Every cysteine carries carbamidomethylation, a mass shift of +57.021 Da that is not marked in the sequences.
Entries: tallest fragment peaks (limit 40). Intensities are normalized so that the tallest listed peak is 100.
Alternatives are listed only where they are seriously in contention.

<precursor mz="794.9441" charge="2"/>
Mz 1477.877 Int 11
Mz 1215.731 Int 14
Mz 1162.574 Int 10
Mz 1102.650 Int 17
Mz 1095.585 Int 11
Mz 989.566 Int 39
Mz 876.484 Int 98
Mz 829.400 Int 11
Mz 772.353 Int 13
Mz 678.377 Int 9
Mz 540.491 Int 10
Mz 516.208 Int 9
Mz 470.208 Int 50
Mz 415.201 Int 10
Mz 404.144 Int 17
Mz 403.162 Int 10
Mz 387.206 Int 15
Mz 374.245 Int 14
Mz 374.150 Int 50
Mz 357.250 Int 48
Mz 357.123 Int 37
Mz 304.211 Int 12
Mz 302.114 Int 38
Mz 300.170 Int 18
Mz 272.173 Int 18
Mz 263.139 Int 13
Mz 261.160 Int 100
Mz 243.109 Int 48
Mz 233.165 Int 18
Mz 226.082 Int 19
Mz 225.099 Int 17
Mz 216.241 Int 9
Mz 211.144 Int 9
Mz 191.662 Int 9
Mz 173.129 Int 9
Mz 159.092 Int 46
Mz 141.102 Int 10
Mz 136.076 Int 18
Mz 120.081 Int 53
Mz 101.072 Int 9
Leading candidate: QNMLLIPTSFSPLK
Confidence in the match: near certain
Other possibilities: n/a
Elemental formula: C73H121N17O20S | Matched intensity: 53% | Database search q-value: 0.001 | Protein: Protein NipSnap homolog 3A (NIPSNAP3A, Q9UFN0) | Residues: 234-247 | Taxon: Homo sapiens
Peak annotations: 876.484 -> y8, 120.081 -> imm. F, 470.208 -> b4-NH3, 374.150 -> b3, 357.250 -> y3, 243.109 -> b2, 989.566 -> y9, 357.123 -> b3-NH3, 226.082 -> b2-NH3, 1102.650 -> y10, 225.099 -> b2-H2O, 1215.731 -> y11, 101.072 -> a1, 678.377 -> y6, 211.144 -> internal IP

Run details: The sample was obtained from Homo sapiens. Recorded for this sample: material: brain microvessels; extract: tryptic peptides (FASP). Enzyme: trypsin. The instrument was Q Exactive HF, and the fragmentation method was HCD.